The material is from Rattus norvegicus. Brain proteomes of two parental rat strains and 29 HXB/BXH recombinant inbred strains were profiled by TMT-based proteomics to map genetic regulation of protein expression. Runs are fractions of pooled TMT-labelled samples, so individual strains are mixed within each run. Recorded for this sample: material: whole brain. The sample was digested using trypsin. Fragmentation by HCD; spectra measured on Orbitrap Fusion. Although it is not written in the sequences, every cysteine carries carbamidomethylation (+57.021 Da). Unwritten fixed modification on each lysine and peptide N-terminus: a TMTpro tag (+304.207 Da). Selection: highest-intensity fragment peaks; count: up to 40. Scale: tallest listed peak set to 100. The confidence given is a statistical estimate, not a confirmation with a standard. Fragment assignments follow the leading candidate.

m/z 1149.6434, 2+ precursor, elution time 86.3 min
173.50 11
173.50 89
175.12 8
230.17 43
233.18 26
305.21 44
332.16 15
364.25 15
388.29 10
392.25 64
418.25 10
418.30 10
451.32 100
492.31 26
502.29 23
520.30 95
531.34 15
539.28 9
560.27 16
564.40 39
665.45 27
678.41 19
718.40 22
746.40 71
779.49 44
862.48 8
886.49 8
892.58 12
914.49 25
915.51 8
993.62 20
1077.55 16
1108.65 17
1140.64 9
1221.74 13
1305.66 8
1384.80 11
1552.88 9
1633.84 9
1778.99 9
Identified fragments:
y1	451.32
y2	564.40
y3	665.45
y4	779.49
y5	892.58
y6	993.62
y7	1108.65
y8	1221.74
y9	1384.80
y11	1552.88
y13	1778.99
b1	392.25
b2	520.30
b4	746.40
b6	914.49
b7	1077.55
b9	1305.66
b12	1633.84
b2-H2O	502.29
a1	364.25
a2	492.31
a4	718.40
a6	886.49
precursor-H2O²⁺	1140.64
PAY internal	332.16
PAYLD internal	560.27
whole tag	305.21
Best candidate: SQPEPAYLDTLNTLK
ID confidence: 0.99
Not ruled out: -
PTMs: only the fixed ones | Error: -1.8 ppm | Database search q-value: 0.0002 | Taxon: Rattus norvegicus | Order not shown by the fragments: P3-E4, P5-A6